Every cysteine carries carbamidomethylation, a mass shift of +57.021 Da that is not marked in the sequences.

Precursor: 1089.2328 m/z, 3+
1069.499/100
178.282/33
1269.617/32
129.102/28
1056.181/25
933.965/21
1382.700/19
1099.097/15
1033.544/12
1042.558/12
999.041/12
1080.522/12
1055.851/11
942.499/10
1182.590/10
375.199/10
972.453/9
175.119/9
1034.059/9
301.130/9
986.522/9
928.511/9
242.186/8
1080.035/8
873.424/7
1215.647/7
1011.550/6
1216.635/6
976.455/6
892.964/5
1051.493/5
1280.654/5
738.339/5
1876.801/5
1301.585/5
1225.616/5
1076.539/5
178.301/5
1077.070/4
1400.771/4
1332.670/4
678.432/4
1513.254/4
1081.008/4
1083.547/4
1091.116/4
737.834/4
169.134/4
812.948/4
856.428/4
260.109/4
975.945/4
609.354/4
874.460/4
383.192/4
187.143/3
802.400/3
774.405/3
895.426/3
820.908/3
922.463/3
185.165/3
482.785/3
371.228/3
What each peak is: y1+ +R = 175.119; y3+ +AE = 375.199; y6+ +FTD = 738.339; y8+ +SF = 972.453; y9+ +P = 1069.499; y10+ +I = 1182.590; y11+ +S = 1269.617; y12+ +I = 1382.700; y19++ = 1076.539; b2+ +LK = 242.186; b3+ +E = 371.228; b7+ = 802.400; b8+ +A = 873.424; b9+ +L = 986.522; b15++ = 812.948; b16++ +C = 892.964; b17++ +V = 942.499; b18++ +I = 999.041; b19++ +S = 1042.558; b20++ +I = 1099.097; y9-H2O+ = 1051.493; y23-H2O++ = 1280.654; b19-H2O++ = 1033.544; b19-NH3++ = 1034.059; a7+ = 774.405; precursor-NH3+++ = 1083.547; internal PVAD = 383.192
Suggested sequence: LKETSENALKKPVADCVISIPSFFTDAER
Estimated confidence: 0.99
PTMs: only the fixed ones
Calculated monoisotopic mass: 3264.6700 Da
Matched intensity: 54%
Bonds covered: 16 of 28
From protein: Heat shock 70 kDa protein 4L (Hspa4l, P48722)
Residues: 125-153
Order not fixed by the main ion series: L1-K2, T4-N7, K11-D15, S22-F23, F24-D26, A27-E28

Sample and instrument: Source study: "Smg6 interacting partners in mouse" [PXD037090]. The sample was prepared from Mus musculus. Adult mouse testis lysate in nondenaturing buffer; IP with anti-SMG6, anti-SMG7 or rabbit IgG on Dynabeads Protein G; washed; nanoLC (C18, 30 min gradient) Orbitrap MS with HCD data-dependent acquisition. The sample: material: chromatoid body from testis; genotype: Smg6 germ-cell conditional knockout (Ngn3-Cre); extract: DDX4 immunoprecipitation (chromatoid body isolation). Enzyme used for proteolysis: trypsin. Spectra from LTQ Orbitrap Elite, fragmentation method HCD.